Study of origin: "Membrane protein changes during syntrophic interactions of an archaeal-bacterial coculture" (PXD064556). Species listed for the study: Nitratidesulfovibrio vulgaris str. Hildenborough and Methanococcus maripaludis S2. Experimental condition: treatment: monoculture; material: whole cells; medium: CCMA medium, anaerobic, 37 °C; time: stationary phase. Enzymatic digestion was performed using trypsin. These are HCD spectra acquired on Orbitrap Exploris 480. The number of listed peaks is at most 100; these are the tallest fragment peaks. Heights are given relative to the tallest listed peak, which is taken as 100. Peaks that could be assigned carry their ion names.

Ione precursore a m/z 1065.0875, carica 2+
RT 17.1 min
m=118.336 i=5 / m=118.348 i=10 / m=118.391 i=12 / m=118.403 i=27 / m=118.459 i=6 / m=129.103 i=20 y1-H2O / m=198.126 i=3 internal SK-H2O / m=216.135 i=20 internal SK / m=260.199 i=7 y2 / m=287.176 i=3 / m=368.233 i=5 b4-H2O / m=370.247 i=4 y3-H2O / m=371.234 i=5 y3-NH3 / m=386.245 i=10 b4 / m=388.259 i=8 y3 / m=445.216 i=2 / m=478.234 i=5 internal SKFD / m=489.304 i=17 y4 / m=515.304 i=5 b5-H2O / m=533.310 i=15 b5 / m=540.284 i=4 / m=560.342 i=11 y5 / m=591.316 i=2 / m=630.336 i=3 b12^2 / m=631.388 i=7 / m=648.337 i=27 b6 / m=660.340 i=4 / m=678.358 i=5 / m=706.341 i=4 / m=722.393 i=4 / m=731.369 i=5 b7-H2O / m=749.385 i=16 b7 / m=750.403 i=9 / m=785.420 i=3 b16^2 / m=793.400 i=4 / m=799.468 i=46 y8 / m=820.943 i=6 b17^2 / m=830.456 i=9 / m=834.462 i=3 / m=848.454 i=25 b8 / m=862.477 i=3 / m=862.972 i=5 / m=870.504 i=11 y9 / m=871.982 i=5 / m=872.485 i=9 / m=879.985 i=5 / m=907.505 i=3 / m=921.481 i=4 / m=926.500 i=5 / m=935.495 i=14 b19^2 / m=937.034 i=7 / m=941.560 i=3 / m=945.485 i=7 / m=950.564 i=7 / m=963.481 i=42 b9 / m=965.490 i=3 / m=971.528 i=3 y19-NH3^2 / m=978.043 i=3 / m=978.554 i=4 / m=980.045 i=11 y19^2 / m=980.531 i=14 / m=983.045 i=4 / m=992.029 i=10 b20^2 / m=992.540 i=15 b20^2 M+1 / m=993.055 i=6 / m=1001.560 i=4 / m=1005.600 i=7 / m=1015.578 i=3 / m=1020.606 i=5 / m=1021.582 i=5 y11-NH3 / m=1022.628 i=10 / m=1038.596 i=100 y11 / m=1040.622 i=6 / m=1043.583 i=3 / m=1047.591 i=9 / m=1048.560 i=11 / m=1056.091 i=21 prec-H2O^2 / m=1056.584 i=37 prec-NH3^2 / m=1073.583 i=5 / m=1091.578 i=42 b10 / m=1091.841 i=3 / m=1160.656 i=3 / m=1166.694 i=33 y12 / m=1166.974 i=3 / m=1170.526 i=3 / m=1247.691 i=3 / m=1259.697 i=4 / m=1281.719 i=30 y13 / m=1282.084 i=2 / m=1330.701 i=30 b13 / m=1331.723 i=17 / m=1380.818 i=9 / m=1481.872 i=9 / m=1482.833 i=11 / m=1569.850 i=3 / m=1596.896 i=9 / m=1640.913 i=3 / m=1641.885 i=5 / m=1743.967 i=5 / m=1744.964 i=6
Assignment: VASKFDTVDKPAAPAAATQLK, very high, 99%
Modifications: none | Mass error: +3.6 ppm | Backbone bonds with an ion: 15 of 20